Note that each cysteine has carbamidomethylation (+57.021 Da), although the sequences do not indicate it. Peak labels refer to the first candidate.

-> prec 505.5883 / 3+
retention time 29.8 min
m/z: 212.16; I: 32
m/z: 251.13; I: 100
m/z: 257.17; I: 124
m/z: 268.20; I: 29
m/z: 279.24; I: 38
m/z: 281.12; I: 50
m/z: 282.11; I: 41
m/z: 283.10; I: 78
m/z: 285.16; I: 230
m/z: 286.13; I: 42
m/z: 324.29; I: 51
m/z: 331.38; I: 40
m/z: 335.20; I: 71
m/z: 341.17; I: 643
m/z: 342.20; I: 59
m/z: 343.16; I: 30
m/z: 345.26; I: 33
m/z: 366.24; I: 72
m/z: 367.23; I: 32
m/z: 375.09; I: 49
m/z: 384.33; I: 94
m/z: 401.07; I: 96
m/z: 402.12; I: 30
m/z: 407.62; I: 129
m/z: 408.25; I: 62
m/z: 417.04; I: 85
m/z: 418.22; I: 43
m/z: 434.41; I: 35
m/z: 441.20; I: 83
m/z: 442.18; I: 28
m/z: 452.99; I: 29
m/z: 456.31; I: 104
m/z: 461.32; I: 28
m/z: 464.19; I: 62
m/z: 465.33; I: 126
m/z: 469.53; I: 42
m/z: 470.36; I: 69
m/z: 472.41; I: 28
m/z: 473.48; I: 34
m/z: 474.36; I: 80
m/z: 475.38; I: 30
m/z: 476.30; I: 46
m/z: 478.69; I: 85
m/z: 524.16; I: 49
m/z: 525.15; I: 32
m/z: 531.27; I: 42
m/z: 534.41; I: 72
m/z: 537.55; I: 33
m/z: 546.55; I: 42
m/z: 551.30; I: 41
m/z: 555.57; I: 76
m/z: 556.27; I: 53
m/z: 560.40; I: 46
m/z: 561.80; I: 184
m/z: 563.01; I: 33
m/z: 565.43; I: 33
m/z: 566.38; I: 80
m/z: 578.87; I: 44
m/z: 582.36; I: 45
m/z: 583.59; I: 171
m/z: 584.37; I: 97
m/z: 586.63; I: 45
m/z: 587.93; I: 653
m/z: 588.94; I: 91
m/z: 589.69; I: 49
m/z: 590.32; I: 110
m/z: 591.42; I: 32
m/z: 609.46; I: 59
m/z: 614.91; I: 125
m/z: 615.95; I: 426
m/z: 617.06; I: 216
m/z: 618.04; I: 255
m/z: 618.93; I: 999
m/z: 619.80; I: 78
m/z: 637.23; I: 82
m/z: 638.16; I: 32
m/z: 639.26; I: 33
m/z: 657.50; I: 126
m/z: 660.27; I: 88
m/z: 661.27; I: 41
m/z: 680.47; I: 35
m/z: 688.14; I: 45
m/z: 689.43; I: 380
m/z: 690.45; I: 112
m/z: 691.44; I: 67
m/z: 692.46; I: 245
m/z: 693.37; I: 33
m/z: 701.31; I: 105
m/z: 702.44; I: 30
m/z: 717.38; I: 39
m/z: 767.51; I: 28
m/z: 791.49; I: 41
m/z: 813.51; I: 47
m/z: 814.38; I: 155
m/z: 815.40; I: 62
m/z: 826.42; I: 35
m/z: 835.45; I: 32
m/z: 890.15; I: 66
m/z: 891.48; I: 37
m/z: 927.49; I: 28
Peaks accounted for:
y2: 341.17
y3: 456.31
y5: 717.38
y6: 814.38
y6++: 407.62
y10++: 615.95
y11++: 689.43
b2: 285.16
b3: 384.33
b4: 441.20
b6: 701.31
b10++: 587.93
a2: 257.17
b4 13C: 442.18
b6 13C: 702.44
y6 13C: 815.40
Proposed sequence: HFVGM[Oxidation]LPEK[Label:2H(4)]DCR[Label:13C(6)] (0.99)
Molecular formula: C58[13C]6H97[2H]4N19O19S2 | Precursor mass error: +1.0 ppm | Bonds covered: 8 of 11 | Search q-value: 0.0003 | Neutral mass: 1513.743 Da | Residues whose order the peaks leave open: M5-L6, E8-K9, C11-R12

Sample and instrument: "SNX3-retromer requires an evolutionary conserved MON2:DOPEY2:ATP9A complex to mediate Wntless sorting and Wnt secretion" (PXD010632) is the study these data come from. Derived from Homo sapiens. Recorded for this sample: strain: RPE-1; material: cell lysate; extract: GFP nanotrap immunoprecipitation; silac channels: GFP (light), GFP-SNX3 (medium), GFP-SNX12 (heavy). Digested with trypsin. Recorded with CID fragmentation (instrument: LTQ Orbitrap Velos). MS2 resolution: low (0.5 m/z tolerance).